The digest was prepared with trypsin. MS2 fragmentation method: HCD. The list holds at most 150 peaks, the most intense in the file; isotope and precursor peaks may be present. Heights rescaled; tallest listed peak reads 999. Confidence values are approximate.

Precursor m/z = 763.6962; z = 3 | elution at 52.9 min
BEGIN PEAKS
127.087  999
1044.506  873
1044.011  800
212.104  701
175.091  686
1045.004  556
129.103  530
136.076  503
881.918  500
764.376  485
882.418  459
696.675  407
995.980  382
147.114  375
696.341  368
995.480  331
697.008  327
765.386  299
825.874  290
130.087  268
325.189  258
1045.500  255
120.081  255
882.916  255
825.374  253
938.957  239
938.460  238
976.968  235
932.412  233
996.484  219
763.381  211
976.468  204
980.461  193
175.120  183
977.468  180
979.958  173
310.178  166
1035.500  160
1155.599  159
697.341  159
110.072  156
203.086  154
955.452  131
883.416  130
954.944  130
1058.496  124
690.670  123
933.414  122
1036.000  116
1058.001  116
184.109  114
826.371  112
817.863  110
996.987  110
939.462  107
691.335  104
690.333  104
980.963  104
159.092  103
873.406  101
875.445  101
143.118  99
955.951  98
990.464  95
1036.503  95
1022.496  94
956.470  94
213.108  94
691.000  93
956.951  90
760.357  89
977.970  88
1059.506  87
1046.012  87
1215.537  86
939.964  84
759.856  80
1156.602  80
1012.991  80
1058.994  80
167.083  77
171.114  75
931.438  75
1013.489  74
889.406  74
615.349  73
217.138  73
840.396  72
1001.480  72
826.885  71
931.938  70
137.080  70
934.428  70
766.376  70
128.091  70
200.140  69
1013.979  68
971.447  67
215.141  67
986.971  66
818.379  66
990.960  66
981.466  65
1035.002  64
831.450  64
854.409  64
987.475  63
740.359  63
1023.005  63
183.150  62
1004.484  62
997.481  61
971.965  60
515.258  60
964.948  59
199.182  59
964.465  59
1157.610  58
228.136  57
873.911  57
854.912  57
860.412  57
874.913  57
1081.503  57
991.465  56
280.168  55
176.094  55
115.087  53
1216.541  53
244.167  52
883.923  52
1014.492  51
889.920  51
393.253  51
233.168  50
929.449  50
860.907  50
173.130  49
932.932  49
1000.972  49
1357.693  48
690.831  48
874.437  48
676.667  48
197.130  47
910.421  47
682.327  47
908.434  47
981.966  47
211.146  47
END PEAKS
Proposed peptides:
- AMPNILMFRPADGNETAGAYK, carrying a sodium ion in place of a proton (+21.982 Da) at an undetermined site | 90%
Precursor neutral mass: 2288.067 Da
Fragment ions:
147.114,y1
310.178,y2
932.412,y9
1215.537,y12
759.856,y14²⁺
825.374,y15²⁺
881.918,y16²⁺
938.460,y17²⁺
995.480,y18²⁺
1044.011,y19²⁺
696.341,y19³⁺
203.086,b2
1357.693,b12
840.396,b15²⁺
954.944,b18²⁺
990.464,b19²⁺
129.103,y1-H2O
130.087,y1-NH3
873.406,y16-NH3²⁺
929.449,y17-H2O²⁺
986.971,y18-NH3²⁺
1035.002,y19-H2O²⁺
1035.500,y19-NH3²⁺
175.091,a2
184.109,int. PN-CO
200.140,int. NI-CO
212.104,int. PN
228.136,int. NI
325.189,int. PNI
120.081,immonium F
136.076,immonium Y
137.080,immonium Y isotope
176.094,a2 isotope
213.108,int. PN isotope
696.675,y19³⁺ isotope
697.008,y19³⁺ 2nd isotope
697.341,y19³⁺ 3rd isotope
760.357,y14²⁺ isotope
825.874,y15²⁺ isotope
826.371,y15²⁺ 2nd isotope
873.911,y16-NH3²⁺ isotope
882.418,y16²⁺ isotope
882.916,y16²⁺ 2nd isotope
883.416,y16²⁺ 3rd isotope
933.414,y9 isotope
938.957,y17²⁺ isotope
939.462,y17²⁺ 2nd isotope
939.964,y17²⁺ 3rd isotope
955.452,b18²⁺ isotope
955.951,b18²⁺ 2nd isotope
987.475,y18-NH3²⁺ isotope
990.960,b19²⁺ isotope
991.465,b19²⁺ 2nd isotope
995.980,y18²⁺ isotope
996.484,y18²⁺ 2nd isotope
996.987,y18²⁺ 3rd isotope
1036.000,y19-NH3²⁺ isotope
1036.503,y19-NH3²⁺ 2nd isotope
1044.506,y19²⁺ isotope
1045.004,y19²⁺ 2nd isotope
1045.500,y19²⁺ 3rd isotope
1216.541,y12 isotope